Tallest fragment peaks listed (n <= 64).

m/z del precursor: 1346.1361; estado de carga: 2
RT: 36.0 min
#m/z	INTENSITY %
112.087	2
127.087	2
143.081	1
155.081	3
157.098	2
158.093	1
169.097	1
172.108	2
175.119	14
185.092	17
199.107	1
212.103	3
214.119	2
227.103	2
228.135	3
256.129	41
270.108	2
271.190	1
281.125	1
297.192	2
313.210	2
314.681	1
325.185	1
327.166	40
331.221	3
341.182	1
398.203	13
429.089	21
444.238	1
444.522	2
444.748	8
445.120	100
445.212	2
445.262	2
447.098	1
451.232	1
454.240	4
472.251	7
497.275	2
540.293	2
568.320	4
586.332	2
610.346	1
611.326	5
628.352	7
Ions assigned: 112.087 Imm-R-NH3 | 127.087 int(GP-CO) | 143.081 int(AA) | 155.081 int(GP) | 157.098 a2 | 158.093 y1-NH3 | 169.097 int(AP) | 175.119 y1 | 185.092 b2 | 199.107 int(PE-CO) | 212.103 int(GPG) | 214.119 int(AAA) | 227.103 int(PE) | 228.135 a3 | 256.129 b3 | 270.108 int(PGD) | 313.210 y2-H2O | 325.185 int(AVGP) | 327.166 b4 | 331.221 y2 | 398.203 b5 | 454.240 int(APER) | 497.275 b6 | 540.293 y4-NH3 | 610.346 y5-H2O | 611.326 y5-NH3 | 628.352 y5
Possible peptides:
#1 [Acetyl]-AAAAAVGPGLGSGPGDSPEGSEADAPERR | fairly high
Elemental formula: C110H175N35O44
Theoretical neutral mass: 2690.2532 Da
Precursor mass error: +1.6 ppm
Cleavages seen: 8 of 28
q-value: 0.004
Precursor neutral mass: 2690.258 Da
Residues the ladder does not order: A1-A2, G7-D24, A25-E27

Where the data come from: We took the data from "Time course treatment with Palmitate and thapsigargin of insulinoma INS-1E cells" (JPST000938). Origin (species): Rattus rattus. Sample details: material: INS-1E insulinoma cells; strain: INS-1E. Enzyme used for proteolysis: trypsin. Fragmentation by HCD; spectra measured on LTQ Orbitrap Velos.